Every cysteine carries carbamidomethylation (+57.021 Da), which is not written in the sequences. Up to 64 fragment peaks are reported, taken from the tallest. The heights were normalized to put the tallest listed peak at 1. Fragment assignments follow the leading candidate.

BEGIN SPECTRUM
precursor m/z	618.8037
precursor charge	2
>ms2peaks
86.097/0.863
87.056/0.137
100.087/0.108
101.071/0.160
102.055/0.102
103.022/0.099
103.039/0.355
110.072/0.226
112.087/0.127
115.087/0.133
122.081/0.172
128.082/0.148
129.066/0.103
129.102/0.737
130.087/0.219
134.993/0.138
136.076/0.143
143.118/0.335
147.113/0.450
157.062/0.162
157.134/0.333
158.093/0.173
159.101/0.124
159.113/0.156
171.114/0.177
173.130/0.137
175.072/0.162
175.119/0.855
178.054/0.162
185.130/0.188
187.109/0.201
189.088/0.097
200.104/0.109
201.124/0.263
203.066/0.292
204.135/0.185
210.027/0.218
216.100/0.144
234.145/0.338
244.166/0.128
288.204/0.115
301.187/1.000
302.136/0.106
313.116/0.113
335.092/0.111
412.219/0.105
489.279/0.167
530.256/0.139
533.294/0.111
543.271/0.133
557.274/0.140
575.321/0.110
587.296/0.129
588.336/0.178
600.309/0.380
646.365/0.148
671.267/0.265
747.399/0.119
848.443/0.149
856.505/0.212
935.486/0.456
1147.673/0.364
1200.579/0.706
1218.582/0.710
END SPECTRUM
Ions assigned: imm(L/I) = 86.10; y1-18 = 129.10; y9 = 935.49; y1 = 147.11; y2 = 234.15; b2 = 203.07; y1-17 = 130.09; a2 = 175.07; y8 = 848.44; imm(N) = 87.06; y7 = 747.40; b3 = 302.14
Ranked matches:
1. SDVSTNNTAISK, probable
PTMs: none
Mass error: -5.3 ppm
Explained intensity: 26%
From protein: Rho-type GTPase-activating protein 2 (RGA2, Q06407)
Residues: 168-179
Protein's organism: Saccharomyces cerevisiae
Precursor neutral mass: 1235.593 Da
Order taken from the database: S1-D2, N6-I10

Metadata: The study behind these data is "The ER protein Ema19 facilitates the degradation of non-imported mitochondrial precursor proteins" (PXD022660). Organisms in this study: Chlamydomonas reinhardtii and Saccharomyces cerevisiae. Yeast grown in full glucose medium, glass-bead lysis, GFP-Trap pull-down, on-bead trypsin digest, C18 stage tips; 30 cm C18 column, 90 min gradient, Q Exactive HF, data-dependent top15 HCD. Sample conditions: material: cell lysate; medium: full medium with 2% glucose; extract: GFP-Trap co-immunoprecipitation, on-bead tryptic digest. The peptides come from proteins digested with trypsin. The measurements were made on Q Exactive HF. The software merged each recognised isotope cluster into one peak at charge 1.